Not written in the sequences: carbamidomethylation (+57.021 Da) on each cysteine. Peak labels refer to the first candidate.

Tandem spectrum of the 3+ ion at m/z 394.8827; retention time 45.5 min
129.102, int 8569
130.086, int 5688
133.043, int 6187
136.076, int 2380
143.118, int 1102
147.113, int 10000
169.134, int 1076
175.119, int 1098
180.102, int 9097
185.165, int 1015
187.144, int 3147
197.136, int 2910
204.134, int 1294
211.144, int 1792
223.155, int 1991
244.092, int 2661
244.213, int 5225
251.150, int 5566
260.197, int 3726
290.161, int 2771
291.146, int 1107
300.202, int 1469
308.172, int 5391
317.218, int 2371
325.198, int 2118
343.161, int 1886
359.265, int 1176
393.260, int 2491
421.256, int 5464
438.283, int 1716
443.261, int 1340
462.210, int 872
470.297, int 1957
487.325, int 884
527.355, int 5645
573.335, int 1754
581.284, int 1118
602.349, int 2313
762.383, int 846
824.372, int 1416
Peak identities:
y1 147.113
y2 260.197
y3 359.265
y4 487.325
y5 602.349
y6 762.383
b2 251.150
b3 308.172
b4 421.256
b5 581.284
b5(2+) 291.146
b7 824.372
y1-18 129.102
y1-17 130.086
y4-17 470.297
b3-18 290.161
a2 223.155
a4 393.260
int(DQ) 244.092
int(DQV) 343.161
Imm-C(cam) 133.043
Putative peptide: HLGICDQVIK
Probability correct: 99%
Formula: C51H87N15O15S; Precursor mass error: +3.0 ppm; Intensity explained: 61%; Cleavages seen: 8 of 9; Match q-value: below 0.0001; Measured neutral mass: 1181.626 Da; Order not shown by the fragments: H1-L2

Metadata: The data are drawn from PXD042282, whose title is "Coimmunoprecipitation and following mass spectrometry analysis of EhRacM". Sample: Entamoeba histolytica HM-1:IMSS. Experimental condition: strain: HM-1:IMSS; material: trophozoites; genotype: HA-EhRacM overexpression; treatment: DSP crosslinking; medium: BIS medium; extract: anti-HA co-immunoprecipitation eluate. Digestion was done with trypsin. For these measurements the instrument was Orbitrap Fusion Lumos.